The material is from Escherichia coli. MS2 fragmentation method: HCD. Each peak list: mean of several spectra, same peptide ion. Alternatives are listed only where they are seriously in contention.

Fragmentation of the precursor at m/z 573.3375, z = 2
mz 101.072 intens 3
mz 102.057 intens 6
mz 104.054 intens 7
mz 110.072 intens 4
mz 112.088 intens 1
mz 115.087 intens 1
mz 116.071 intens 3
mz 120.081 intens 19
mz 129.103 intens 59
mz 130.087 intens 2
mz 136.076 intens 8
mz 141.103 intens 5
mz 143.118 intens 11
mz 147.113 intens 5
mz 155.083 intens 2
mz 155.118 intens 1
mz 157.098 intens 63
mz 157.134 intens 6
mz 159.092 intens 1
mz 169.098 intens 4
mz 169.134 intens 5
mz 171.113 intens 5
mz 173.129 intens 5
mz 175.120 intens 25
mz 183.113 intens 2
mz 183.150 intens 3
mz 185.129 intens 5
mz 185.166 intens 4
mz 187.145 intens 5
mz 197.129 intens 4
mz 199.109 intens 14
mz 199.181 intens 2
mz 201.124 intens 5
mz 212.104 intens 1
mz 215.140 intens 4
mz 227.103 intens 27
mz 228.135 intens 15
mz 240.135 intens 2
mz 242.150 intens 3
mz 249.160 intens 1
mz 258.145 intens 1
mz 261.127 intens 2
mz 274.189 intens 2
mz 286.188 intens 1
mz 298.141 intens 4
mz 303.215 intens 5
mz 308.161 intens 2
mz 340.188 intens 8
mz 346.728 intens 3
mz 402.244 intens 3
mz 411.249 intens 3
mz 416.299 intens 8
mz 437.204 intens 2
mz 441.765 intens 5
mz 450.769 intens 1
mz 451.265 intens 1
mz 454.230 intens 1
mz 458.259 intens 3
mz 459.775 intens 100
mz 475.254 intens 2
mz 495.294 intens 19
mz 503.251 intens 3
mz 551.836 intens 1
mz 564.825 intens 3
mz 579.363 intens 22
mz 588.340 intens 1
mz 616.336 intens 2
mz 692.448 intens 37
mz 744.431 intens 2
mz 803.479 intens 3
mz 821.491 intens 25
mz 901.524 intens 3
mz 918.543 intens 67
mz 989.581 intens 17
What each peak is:
175.120 → y1 +R
303.215 → y2 +K
416.299 → y3 +L
579.363 → y4 +Y
692.448 → y5 +L
346.728 → y5++
821.491 → y6 +E
411.249 → y6++
918.543 → y7 +P
459.775 → y7++
989.581 → y8 +A
495.294 → y8++
157.098 → b1 +(carb)-I
228.135 → b2 +A
454.230 → b4 +PE
286.188 → y2-NH3
803.479 → y6-H2O
402.244 → y6-H2O++
901.524 → y7-NH3
450.769 → y7-H2O++
451.265 → y7-NH3++
129.103 → a1
564.825 → precursor-NH3++
141.103 → internal AP-CO
169.098 → internal AP
199.109 → internal PE-CO
227.103 → internal PE
298.141 → internal APE
340.188 → internal PEL
503.251 → internal PELY
616.336 → internal PELYL
744.431 → internal PELYLK
102.057 → Imm-E
112.088 → Imm-R-NH3
136.076 → Imm-Y
Proposed sequence: (carb)-IAPELYLKR, 99%
Theoretical neutral mass: 1144.6604 Da | Explained intensity: 80% | Bond coverage: 8 of 8